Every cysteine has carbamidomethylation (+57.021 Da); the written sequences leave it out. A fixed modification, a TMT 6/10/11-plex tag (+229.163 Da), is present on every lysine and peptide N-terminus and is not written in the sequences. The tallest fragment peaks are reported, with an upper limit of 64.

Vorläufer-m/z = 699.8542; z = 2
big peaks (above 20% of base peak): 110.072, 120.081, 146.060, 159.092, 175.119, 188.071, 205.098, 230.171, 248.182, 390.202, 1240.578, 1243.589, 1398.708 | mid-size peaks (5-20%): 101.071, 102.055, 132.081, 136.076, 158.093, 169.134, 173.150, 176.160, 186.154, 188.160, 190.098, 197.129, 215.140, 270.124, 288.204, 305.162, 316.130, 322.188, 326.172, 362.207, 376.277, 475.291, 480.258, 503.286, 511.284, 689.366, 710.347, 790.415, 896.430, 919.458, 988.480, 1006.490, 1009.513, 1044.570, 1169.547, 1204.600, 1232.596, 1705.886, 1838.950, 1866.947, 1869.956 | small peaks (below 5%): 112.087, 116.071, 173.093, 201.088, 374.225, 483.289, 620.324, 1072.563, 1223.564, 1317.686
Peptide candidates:
1. CIWTESAFR, 0.99
Calculated monoisotopic mass: 1397.6965 Da
Explained intensity: 43%
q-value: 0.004
Source protein: Large ribosomal subunit protein uL4 (RPL4, P36578)
Taxon: Homo sapiens
Cleavage: one end was not made by the enzyme
Order not fixed by the main ion series: none
Matched peaks: imm E (102.055), imm R-NH3 (112.087), imm F (120.081), y1-NH3 (158.093), imm W (159.092), y1 (175.119), whole tag (230.171), y2-NH3 (305.162), y2 (322.188), a1 (362.207), b1 (390.202), a2 (475.291), y4 (480.258), b2 (503.286), b3 (689.366), y6 (710.347), b4 (790.415), y7 (896.430), b5 (919.458), b6-H2O (988.480), b6 (1006.490), y8 (1009.513), precursor (1398.708)

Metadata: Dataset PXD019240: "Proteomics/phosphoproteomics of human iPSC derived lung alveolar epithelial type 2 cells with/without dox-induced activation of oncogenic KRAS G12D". Species sampled: Homo sapiens. Sample details: strain: iPSC line with NKX2-1 GFP and SFTPC tdTomato reporters; material: iPSC-derived alveolar epithelial type 2 cells; genotype: doxycycline-inducible KRAS G12D in AAVS1; extract: whole proteome; tmt mix: doxycycline vs vehicle. The protease used was trypsin. Note that the instrument was Q Exactive HF-X. The peak lists were processed by MaxQuant, which moves fragments of known charge to their 1+ m/z.